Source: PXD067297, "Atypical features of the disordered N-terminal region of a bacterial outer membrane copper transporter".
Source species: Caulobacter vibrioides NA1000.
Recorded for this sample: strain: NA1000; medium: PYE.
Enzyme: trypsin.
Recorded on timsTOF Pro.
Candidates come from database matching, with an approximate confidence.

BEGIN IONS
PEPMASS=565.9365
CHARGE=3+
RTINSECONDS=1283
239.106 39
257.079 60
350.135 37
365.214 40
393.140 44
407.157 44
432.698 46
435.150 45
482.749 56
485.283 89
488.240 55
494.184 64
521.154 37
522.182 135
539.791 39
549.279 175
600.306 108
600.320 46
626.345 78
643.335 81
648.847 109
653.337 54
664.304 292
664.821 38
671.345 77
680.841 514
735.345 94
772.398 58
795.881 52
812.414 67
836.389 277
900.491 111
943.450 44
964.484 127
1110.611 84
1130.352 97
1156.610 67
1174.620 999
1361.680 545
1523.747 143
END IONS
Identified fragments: y5 = 549.279 | y6 = 664.304 | y7 = 735.345 | y8 = 836.389 | y9 = 964.484 | y9^2+ = 482.749 | y11 = 1174.620 | y13^2+ = 680.841 | y14 = 1523.747 | b4 = 393.140 | b5 = 522.182 | y5-CH4SO = 485.283 | y6-CH4SO = 600.306 | y7-CH4SO = 671.345 | y8-CH4SO = 772.398 | y9-CH4SO = 900.491 | y11-H2O = 1156.610 | y12-H2O^2+ = 643.335 | y13-CH4SO^2+ = 648.847 | b9-H2O = 943.450 | a5 = 494.184 | int YGE = 350.135 | int GYGE = 407.157 | int PIKTAD = 626.345
Leading candidate: DGYGEPIKTADGGIM(ox)R
How sure: 0.99
PTMs: oxidation on M15; Elemental formula: C71H114N20O26S; Calculated monoisotopic mass: 1694.7934 Da; Precursor error: -3.4 ppm; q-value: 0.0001; From protein: TonB-dependent receptor (CCNA_00210, A0A0H3C4Q2); Residues: 439-454; Neutral mass: 1694.788 Da